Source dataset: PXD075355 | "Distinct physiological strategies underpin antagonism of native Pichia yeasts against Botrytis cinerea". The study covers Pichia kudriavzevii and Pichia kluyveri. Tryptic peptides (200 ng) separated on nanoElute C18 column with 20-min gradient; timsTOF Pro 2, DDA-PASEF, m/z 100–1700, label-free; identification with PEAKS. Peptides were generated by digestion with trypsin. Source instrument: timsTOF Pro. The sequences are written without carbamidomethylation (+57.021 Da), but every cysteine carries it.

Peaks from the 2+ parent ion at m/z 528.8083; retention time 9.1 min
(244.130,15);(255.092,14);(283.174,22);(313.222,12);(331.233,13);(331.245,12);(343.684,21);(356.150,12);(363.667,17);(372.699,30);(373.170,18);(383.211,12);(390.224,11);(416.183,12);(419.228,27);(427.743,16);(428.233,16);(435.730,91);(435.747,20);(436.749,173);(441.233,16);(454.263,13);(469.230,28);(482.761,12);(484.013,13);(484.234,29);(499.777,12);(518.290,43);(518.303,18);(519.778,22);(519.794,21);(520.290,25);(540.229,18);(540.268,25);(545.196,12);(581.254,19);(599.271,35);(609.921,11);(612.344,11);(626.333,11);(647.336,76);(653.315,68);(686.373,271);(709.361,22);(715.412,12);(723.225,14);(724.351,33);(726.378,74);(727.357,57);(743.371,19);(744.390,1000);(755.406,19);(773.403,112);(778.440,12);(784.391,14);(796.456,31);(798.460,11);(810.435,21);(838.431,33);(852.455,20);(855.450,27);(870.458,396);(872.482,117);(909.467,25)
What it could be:
1. ALKPEVSANK, probability 99%
Mods: none
Intensity explained: 52%
Backbone bonds with an ion: 6 of 9
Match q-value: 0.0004
Protein's organism: Pichia kluyveri
Assignments: 744.390 y7+, 436.749 y8++, 872.482 y8+, 647.336 y6+, 726.378 y7-H2O+, 727.357 y7-NH3+, 518.290 y5+, 796.456 b8+, 372.699 y7++, 419.228 y4+, 855.450 y8-NH3+, 520.290 precursor-NH3++, 519.794 precursor-H2O++, 427.743 y8-H2O++, 428.233 y8-NH3++, 244.130 y2-NH3+, 454.263 internal KPEV, 313.222 b3+, 778.440 b8-H2O+, 390.224 b8-NH3++
Probably mixed in: GKPSPEEIAK, 2+, precursor 528.29. Ions: 283.174 b3+, 331.233 y3+, 686.373 y6+, 773.403 y7+, 838.431 b8+, 870.458 y8+, 909.467 b9+